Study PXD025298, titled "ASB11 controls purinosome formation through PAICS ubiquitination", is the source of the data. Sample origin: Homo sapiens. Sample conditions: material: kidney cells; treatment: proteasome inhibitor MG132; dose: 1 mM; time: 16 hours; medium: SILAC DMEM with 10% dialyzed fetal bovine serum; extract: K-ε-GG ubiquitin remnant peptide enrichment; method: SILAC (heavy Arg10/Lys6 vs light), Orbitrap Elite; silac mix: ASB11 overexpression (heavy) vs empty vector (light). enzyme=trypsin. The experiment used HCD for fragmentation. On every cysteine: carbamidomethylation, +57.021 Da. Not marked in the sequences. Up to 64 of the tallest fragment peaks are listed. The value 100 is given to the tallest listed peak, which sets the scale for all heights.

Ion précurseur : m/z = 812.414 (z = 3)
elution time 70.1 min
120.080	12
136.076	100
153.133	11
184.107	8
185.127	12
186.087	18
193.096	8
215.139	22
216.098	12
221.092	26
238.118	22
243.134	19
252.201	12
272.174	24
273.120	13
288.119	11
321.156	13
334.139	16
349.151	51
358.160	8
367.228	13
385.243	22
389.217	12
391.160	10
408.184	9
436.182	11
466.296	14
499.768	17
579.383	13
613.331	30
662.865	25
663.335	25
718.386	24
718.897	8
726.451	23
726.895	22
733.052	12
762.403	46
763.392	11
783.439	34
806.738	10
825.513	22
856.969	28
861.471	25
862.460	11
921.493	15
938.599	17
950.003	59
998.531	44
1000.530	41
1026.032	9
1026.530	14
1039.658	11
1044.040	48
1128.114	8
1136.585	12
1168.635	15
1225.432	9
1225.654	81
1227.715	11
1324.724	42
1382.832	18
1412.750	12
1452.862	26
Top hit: YGQSTGEFLQVGGIHVVYDLSR(+10)
Probability: 99%
Formula: C103[13C]6H165N25[15N]4O34 | Matched intensity: 74% | Bond coverage: 18 of 21 | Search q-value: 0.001
Fragment matches:
120.080	12 immonium F
136.076	100 immonium Y
153.133	11 ?
184.107	8 ?
185.127	12 y1
186.087	18 int(GQ)
193.096	8 a2
215.139	22 ?
216.098	12 int(QS)
221.092	26 b2
238.118	22 ?
243.134	19 ?
252.201	12 ?
272.174	24 ?
273.120	13 int(GQS)
288.119	11 int(TGE)
321.156	13 a3
334.139	16 int(GEF)
349.151	51 b3
358.160	8 ?
367.228	13 y3-H2O
385.243	22 y3
389.217	12 int(FLQ)
391.160	10 ?
408.184	9 a4
436.182	11 b4
466.296	14 ?
499.768	17 y8++
579.383	13 ?
613.331	30 y11++
662.865	25 y12++
663.335	25 y5
718.386	24 y13-NH3++
718.897	8 y13-NH3++ isotope
726.451	23 ?
726.895	22 y13++
733.052	12 ?
762.403	46 y6
763.392	11 ?
783.439	34 y14++
806.738	10 parent-NH3+++
825.513	22 ?
856.969	28 y15++
861.471	25 y7
862.460	11 y7 isotope
921.493	15 y16++
938.599	17 ?
950.003	59 y17++
998.531	44 y8
1000.530	41 y18++
1026.032	9 ?
1026.530	14 ?
1039.658	11 ?
1044.040	48 y19++
1128.114	8 ?
1136.585	12 y21++
1168.635	15 y10
1225.432	9 ?
1225.654	81 y11
1227.715	11 ?
1324.724	42 y12
1382.832	18 ?
1412.750	12 ?
1452.862	26 ?